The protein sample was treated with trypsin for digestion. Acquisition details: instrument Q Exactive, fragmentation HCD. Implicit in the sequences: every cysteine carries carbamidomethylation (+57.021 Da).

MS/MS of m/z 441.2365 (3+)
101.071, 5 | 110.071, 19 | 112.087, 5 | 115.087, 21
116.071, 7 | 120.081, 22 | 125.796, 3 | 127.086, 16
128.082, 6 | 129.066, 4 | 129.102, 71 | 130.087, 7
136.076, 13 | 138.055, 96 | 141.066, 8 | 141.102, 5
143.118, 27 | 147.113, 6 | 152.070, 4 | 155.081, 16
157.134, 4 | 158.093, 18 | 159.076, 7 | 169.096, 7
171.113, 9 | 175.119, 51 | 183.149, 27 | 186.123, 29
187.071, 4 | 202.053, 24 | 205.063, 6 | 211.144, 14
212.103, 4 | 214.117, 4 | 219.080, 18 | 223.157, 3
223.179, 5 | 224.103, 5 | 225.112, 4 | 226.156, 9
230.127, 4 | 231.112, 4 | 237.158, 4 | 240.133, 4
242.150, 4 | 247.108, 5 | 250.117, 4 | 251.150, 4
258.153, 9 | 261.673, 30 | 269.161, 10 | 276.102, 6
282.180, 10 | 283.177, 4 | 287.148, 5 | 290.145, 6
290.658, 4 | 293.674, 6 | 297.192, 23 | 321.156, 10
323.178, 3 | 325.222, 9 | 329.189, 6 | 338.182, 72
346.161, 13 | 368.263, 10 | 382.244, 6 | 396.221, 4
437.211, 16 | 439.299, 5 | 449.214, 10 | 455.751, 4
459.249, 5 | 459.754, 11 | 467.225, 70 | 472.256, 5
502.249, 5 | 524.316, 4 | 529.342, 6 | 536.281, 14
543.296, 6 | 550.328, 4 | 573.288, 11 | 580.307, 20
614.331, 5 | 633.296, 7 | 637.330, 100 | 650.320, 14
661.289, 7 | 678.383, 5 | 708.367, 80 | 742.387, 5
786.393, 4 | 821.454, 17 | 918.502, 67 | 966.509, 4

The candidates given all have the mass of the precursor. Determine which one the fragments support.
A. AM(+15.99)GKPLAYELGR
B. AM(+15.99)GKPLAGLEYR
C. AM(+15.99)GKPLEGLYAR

Choose B, AM(+15.99)GKPLAGLEYR.

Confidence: very high
Fragment ions:
- internal AG-CO, 101.07
- Imm-R-NH3, 112.09
- internal AG, 129.07
- Imm-Y, 136.08
- internal GL-CO, 143.12
- b(2)-CH4SO, 155.08
- y(1)-NH3, 158.09
- internal GL, 171.11
- y(1), 175.12
- internal PL-CO, 183.15
- internal GK, 186.12
- internal M(+15.99)G, 205.06
- internal PL, 211.14
- b(3)-CH4SO, 212.10
- b(2), 219.08
- y(3)-H2O++, 225.11
- internal KP, 226.16
- internal LAG, 242.15
- b(3), 276.10
- internal PLA, 282.18
- internal GKP, 283.18
- y(4)++, 290.66
- y(2)-NH3, 321.16
- y(2), 338.18
- y(3)-H2O, 449.21
- y(8)++, 459.75
- y(3), 467.23
- y(4), 580.31
- b(6), 614.33
- y(5), 637.33
- y(6), 708.37
- b(8), 742.39
- y(7), 821.45
- y(8), 918.50
- b(10)-H2O, 966.51